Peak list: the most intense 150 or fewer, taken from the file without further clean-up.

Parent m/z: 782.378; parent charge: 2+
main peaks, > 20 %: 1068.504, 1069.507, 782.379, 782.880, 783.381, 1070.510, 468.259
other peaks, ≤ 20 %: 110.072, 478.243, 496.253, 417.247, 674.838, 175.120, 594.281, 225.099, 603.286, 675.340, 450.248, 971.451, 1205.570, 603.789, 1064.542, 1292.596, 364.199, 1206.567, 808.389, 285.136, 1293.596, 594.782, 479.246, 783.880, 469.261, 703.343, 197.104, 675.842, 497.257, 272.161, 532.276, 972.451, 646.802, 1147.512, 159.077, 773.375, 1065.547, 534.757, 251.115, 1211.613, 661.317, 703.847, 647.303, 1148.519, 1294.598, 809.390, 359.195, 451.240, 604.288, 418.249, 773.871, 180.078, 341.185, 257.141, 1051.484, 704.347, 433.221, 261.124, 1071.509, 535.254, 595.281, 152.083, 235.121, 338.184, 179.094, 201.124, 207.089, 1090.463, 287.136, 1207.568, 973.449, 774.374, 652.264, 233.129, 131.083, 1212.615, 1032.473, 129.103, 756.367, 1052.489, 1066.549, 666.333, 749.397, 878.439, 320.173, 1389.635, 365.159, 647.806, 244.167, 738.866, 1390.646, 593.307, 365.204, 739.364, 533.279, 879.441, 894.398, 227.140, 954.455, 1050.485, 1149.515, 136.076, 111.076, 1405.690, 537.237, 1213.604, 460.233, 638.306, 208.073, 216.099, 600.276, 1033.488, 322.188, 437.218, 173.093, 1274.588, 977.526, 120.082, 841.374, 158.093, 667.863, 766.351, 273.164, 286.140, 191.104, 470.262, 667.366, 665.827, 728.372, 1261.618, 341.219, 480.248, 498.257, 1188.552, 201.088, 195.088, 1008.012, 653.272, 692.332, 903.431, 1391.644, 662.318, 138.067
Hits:
#1 SALSHPYFQ(deam)DLER - 0.99
Mods: deamidation on Q9; Theoretical neutral mass: 1562.7365 Da; Bonds covered: 11 of 12; From protein: Cyclin-dependent kinase 6 (CDK6, Q00534); Location: 293-305; Species: Homo sapiens; Neutral mass: 1562.741 Da
Assigned peaks:
1068.50,y8
1069.51,y8 iso1
782.38,precursor(2+)
782.88,precursor(2+) iso1
783.38,precursor(2+) iso2
1070.51,y8 iso2
468.26,a5
110.07,imm(H)
478.24,b5-18
496.25,b5
417.25,y3
175.12,y1
594.28,y9-18(2+)
225.10,int(SH)
603.29,y9(2+)
971.45,y7
1205.57,y9
603.79,y9(2+) iso1
1292.60,y10
1206.57,y9 iso1
808.39,y6
1293.60,y10 iso1
594.78,y9-18(2+) iso1
479.25,b5-18 iso1
783.88,precursor(2+) iso3
469.26,a5 iso1
703.34,y11(2+)
197.10,int(SH-28)
497.26,b5 iso1
272.16,b3
532.28,y4
972.45,y7 iso1
646.80,y10(2+)
1147.51,b10
159.08,b2
773.38,precursor-18(2+)
534.76,y8(2+)
661.32,y5
703.85,y11(2+) iso1
647.30,y10(2+) iso1
1148.52,b10 iso1
1294.60,y10 iso2
809.39,y6 iso1
359.20,b4
604.29,y9(2+) iso2
418.25,y3 iso1
773.87,precursor-18(2+) iso1
341.19,b4-18
1051.48,y8-17
704.35,y11(2+) iso2
261.12,int(PY)
1071.51,y8 iso3
535.25,y8(2+) iso1
595.28,y9-18(2+) iso2
235.12,int(HP)
338.18,int(LSH)
201.12,int(LS)
207.09,int(SH-18)
287.14,y2-17
1207.57,y9 iso2
973.45,y7 iso2
774.37,precursor-18(2+) iso2
652.26,int(PYFQ(deam)D)
233.13,int(PY-28)
131.08,a2
756.37,b7
1052.49,y8-17 iso1
320.17,int(LSH-18)
1389.64,b12
647.81,y10(2+) iso2
244.17,a3
738.87,y12(2+)
1390.65,b12 iso1
593.31,b6
739.36,y12(2+) iso1
533.28,y4 iso1
1050.49,y8-18
1149.52,b10 iso2
136.08,imm(Y)
111.08,imm(H) iso1
1405.69,y11
537.24,int(PYFQ(deam))
1274.59,y10-18
120.08,imm(F)
158.09,y1-17
273.16,b3 iso1
470.26,a5 iso2
728.37,a7
480.25,b5-18 iso2
498.26,b5 iso2
653.27,int(PYFQ(deam)D) iso1
1391.64,b12 iso2
662.32,y5 iso1

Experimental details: Biological source: Homo sapiens. Acquired with HCD fragmentation.